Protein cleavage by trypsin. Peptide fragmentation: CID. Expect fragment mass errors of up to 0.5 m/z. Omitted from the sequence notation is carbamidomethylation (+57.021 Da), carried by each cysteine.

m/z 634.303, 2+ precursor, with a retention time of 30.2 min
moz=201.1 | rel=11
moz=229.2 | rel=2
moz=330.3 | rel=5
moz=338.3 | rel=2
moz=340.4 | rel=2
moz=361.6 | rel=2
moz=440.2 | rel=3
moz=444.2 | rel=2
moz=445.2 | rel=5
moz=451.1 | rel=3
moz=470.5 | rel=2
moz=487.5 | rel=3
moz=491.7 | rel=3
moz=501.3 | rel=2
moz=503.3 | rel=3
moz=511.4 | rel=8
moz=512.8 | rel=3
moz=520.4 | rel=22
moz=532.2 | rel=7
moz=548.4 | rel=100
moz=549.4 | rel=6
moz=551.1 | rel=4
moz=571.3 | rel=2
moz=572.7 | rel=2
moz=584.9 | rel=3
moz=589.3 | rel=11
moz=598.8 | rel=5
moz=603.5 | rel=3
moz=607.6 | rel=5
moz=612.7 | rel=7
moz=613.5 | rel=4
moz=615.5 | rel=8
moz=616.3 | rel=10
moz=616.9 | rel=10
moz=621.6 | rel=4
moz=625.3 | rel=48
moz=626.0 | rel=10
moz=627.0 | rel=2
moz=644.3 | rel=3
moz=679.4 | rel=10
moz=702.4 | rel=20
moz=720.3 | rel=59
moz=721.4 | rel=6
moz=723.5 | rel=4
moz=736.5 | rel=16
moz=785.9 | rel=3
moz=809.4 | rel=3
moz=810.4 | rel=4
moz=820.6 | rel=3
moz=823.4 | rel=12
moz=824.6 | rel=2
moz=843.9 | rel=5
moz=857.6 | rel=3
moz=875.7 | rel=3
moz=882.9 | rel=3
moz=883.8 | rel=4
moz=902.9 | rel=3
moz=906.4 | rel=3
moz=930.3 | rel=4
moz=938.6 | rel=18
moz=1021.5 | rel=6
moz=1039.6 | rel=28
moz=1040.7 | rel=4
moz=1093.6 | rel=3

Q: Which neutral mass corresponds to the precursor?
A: From (m/z − 1.00728) × 2 we get 1266.591 Da.

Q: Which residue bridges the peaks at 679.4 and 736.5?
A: The spacing of 57.1 matches glycine (G), whose residue mass is 57.0.

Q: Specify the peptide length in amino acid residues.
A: The peptide has 11 residues.

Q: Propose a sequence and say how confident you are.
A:
* DITDSGMPLYR [99%]

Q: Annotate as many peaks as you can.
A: 201.1: a_2; 229.2: b_2; 330.3: b_3; 338.3: y_2; 445.2: b_4; 511.4: y_9-H2O++; 520.4: y_9++; 532.2: b_5; 548.4: y_4; 549.4: y_4 13C; 571.3: b_6-H2O; 589.3: b_6; 625.3: precursor-H2O++; 679.4: y_5; 702.4: b_7-H2O; 720.3: b_7; 721.4: b_7 13C; 736.5: y_6; 823.4: y_7; 824.6: y_7 13C; 938.6: y_8; 1021.5: y_9-H2O; 1039.6: y_9; 1040.7: y_9 13C; 1093.6: b_10

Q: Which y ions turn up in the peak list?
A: y2, y4, y5, y6, y7, y8 and y9.

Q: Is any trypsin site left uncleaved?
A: Missed cleavages: none.

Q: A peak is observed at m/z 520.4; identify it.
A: Ion: y_9++. m/z: 520.4. Corresponds to the last 9 residues (TDSGMPLYR), charge 2+.

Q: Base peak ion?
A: The peak at m/z 548.4 is y_4: the last 4 residues (PLYR), charge 1+.